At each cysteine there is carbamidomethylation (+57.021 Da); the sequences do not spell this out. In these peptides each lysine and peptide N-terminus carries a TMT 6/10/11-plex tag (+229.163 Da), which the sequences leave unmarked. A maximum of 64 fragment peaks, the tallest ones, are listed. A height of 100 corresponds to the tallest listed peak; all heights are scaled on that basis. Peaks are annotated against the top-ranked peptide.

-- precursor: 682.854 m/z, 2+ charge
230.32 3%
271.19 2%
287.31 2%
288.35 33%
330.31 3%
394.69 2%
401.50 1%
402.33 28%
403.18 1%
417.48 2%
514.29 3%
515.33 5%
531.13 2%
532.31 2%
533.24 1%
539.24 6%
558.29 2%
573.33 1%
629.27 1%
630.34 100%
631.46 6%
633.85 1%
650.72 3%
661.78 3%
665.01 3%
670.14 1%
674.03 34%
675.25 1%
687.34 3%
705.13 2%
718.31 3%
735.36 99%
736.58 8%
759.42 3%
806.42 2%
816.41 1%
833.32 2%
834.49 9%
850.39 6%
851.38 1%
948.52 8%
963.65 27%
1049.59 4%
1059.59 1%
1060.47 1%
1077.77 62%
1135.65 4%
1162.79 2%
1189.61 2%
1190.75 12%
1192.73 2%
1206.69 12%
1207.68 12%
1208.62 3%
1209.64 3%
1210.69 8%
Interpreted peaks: 288.35 is y2, 735.36 is y6, 850.39 is y7, 963.65 is y8, 287.31 is b1, 402.33 is b2, 515.33 is b3, 630.34 is b4, 687.34 is b5, 834.49 is b6, 948.52 is b7, 1077.77 is b8, 1190.75 is b9, 271.19 is y2-NH3, 514.29 is y4-NH3, 718.31 is y6-NH3, 1049.59 is a8, 674.03 is precursor-H2O++, 403.18 is b2 13C, 631.46 is b4 13C, 851.38 is y7 13C
Best match: GDIDGFNEIR
Probability: 0.99
Elemental formula: C56[13C]4H94N15[15N]O20 | Calculated mass: 1363.6935 Da | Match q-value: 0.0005 | Protein: Integral membrane protein (PAPYR_7005, A0ABQ8UE34) | Measured neutral mass: 1363.693 Da | Order not fixed by the main ion series: none

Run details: The sample was sourced from Paratrimastix pyriformis. Sample conditions: material: cells; tmt channels: differential centrifugation subcellular fractions (LOPIT). The proteins underwent trypsin digestion. For these measurements the instrument was Orbitrap Fusion and fragmentation was done by CID. Fragment tolerance: 0.5 m/z.